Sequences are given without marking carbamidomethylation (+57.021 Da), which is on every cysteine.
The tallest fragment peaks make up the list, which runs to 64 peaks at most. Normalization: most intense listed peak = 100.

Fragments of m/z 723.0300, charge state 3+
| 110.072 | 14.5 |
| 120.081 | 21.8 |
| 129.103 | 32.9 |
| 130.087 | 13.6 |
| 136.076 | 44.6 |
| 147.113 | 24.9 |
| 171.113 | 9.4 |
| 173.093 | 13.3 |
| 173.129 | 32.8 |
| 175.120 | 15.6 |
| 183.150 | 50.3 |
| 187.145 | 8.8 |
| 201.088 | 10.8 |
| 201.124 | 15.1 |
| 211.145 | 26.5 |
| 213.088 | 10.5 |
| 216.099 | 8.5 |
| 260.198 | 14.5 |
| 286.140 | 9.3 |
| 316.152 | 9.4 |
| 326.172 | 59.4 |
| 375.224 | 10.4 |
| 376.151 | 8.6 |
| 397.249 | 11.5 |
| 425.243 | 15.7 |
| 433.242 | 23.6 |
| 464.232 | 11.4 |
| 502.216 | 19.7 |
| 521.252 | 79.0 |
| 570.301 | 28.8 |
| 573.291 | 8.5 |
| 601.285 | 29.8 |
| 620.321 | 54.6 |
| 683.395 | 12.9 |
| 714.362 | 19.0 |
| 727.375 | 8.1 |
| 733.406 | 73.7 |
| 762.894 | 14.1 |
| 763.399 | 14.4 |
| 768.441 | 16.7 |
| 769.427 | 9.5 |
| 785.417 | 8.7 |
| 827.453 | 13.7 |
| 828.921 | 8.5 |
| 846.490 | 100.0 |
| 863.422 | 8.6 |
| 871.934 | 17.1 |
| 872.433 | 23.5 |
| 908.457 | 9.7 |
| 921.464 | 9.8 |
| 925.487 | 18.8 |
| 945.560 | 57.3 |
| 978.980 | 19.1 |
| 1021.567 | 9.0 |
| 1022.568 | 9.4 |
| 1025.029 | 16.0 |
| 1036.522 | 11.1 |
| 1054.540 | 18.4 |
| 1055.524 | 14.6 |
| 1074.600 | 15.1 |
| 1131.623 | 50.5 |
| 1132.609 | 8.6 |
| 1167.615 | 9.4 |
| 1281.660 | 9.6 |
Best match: PLDVSMAATNLENQLHSAQK
Confidence: near certain
Mods: none
Formula: C91H151N27O32S
Precursor mass error: -2.6 ppm
Backbone bonds with an ion: 12 of 19
From protein: Coiled-coil domain-containing protein 92 (CCDC92, Q53HC0)
Position in protein: 13-32
Measured neutral mass: 2166.068 Da
Order not shown by the fragments: P1-L2, S5-M6, A8-T9, N13-L15, S17-Q19
Explained peaks:
* 326.172 = b3
* 183.150 = a2
* 129.103 = y1-H2O
* 570.301 = y5
* 211.145 = b2
* 147.113 = y1
* 433.242 = y4
* 872.433 = y16 2+ isotope
* 978.980 = y18 2+
* 925.487 = y8
* 1054.540 = y9
* 871.934 = y16 2+
* 425.243 = b4
* 110.072 = Imm-H
* 763.399 = y14 2+ isotope
* 762.894 = y14 2+
* 130.087 = y1-NH3
* 397.249 = a4
* 1036.522 = y9-H2O
* 921.464 = y17 2+
* 908.457 = y8-NH3
* 1281.660 = y11
* 1167.615 = y10
* 863.422 = y16-NH3 2+
* 727.375 = y13 2+

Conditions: The sample comes from Homo sapiens. Fragmented using HCD.